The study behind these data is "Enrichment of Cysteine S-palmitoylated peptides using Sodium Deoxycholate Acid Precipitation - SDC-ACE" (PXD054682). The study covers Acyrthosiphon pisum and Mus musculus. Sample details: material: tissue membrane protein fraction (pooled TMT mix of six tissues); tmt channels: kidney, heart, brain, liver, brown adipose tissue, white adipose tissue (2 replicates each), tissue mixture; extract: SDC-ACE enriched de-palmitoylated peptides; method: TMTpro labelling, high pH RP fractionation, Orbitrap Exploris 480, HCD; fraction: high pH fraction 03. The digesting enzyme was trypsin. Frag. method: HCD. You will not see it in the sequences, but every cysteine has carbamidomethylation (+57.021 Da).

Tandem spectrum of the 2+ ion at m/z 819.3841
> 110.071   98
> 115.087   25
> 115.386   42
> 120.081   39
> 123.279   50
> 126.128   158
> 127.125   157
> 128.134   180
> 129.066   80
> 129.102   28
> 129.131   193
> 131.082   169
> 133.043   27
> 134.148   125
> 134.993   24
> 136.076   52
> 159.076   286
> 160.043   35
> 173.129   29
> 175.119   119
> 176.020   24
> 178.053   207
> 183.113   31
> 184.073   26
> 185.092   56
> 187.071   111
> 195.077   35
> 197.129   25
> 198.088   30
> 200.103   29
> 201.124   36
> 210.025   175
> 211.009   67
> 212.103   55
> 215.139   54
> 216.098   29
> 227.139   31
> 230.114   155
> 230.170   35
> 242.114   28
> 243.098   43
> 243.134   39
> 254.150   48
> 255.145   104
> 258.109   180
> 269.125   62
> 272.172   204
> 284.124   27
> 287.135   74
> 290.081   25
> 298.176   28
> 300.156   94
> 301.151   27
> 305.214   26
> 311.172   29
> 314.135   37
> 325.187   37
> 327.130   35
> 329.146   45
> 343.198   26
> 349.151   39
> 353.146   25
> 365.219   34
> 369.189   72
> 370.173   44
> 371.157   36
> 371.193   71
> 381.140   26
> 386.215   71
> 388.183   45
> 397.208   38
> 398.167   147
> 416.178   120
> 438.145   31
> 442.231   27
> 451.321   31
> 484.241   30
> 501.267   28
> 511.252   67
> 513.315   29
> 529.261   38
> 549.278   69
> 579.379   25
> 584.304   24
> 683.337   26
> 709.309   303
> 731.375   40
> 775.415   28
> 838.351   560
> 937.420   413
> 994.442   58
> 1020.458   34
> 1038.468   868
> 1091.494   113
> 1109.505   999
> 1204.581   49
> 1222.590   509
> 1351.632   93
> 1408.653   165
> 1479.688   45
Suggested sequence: SAAGELATVECYNPR
Estimated probability: 99%
Modifications: only the fixed ones
Chemical formula: C68H108N20O25S
Theoretical neutral mass: 1636.7515 Da
Precursor mass error: +1.3 ppm
Share of listed intensity explained: 71%
Backbone bonds with an ion: 13 of 14
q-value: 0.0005
Source protein: Kelch-like protein 9 (Klhl9, Q6ZPT1)
Species: Mus musculus
Observed mass: 1636.754 Da
Order not fixed by the main ion series: S1-A2
Fragment annotation: 175.12 [y1 +R], 272.17 [y2 +P], 386.22 [y3 +N], 549.28 [y4 +Y], 709.31 [y5 +C], 838.35 [y6 +E], 937.42 [y7 +V], 1038.47 [y8 +T], 1109.51 [y9 +A], 1222.59 [y10 +L], 1351.63 [y11 +E], 1408.65 [y12 +G], 1479.69 [y13 +A], 159.08 [b2 +SA], 230.11 [b3 +A], 287.14 [b4 +G], 416.18 [b5 +E], 529.26 [b6 +L], 255.15 [y2-17], 369.19 [y3-17], 1020.46 [y8-18], 1091.49 [y9-18], 1204.58 [y10-18], 212.10 [b3-18], 269.13 [b4-18], 398.17 [b5-18], 511.25 [b6-18], 683.34 [b8-18], 131.08 [a2], 388.18 [a5], 501.27 [a6], 129.07 [int. AG], 173.13 [int. TV-28], 183.11 [int. TV-18], 187.07 [int. GE], 200.10 [int. AAG], 201.12 [int. TV], 215.14 [int. EL-28], 243.13 [int. EL], 258.11 [int. AGE], 290.08 [int. EC], 300.16 [int. GEL], 329.15 [int. AAGE], 371.19 [int. AGEL], 438.15 [int. CYN], 133.04 [imm(C(cam))], 136.08 [imm(Y)]